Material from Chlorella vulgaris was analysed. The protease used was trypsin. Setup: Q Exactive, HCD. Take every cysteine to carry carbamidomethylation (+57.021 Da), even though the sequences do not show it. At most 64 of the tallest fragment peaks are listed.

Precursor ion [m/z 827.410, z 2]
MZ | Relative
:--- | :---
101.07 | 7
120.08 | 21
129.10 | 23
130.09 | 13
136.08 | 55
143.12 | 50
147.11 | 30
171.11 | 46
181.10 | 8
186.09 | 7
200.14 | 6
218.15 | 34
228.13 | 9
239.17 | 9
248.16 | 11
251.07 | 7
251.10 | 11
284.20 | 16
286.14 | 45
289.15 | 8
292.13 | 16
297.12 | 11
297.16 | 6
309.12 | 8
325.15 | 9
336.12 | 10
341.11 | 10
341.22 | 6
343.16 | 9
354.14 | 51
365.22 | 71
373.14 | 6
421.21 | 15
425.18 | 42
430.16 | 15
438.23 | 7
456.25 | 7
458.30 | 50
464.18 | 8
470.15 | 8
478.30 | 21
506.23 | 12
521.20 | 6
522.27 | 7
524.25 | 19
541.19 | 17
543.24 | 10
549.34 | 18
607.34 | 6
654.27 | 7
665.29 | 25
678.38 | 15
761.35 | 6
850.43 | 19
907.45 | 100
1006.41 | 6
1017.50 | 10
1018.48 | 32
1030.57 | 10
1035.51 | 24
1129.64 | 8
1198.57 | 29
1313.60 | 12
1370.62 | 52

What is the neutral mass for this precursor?
Subtract 1.00728 from the m/z and multiply the result by 2: 1652.805 Da.

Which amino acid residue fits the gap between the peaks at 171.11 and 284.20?
The residue matching the gap of 113.09 is leucine or isoleucine (L/I), residue mass 113.08.

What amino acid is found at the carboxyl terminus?
Lysine [K].

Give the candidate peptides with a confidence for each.
- GLIGDYQGGDEAIFAK [0.99]

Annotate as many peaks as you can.
907.45: y9; 365.22: y3; 136.08: imm. Y; 1370.62: y13; 143.12: a2; 171.11: b2; 286.14: internal IGD; 218.15: y2; 1018.48: y10-NH3; 147.11: y1; 1198.57: y11; 1035.51: y10; 129.10: y1-H2O; 478.30: y4; 120.08: imm. F; 850.43: y8; 549.34: y5; 292.13: internal YQ; 284.20: b3; 678.38: y6; 130.09: y1-NH3; 1313.60: y12; 336.12: internal GDY; 1017.50: y10-H2O; 464.18: internal GDYQ; 101.07: imm. Q; 456.25: b5; 438.23: b5-H2O; 186.09: internal QG; 341.22: b4; 200.14: y2-H2O; 373.14: internal GDEA

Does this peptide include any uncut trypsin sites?
No, none.

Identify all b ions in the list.
b2, b3, b4 and b5.

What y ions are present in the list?
y1, y2, y3, y4, y5, y6, y8, y9, y10, y11, y12 and y13.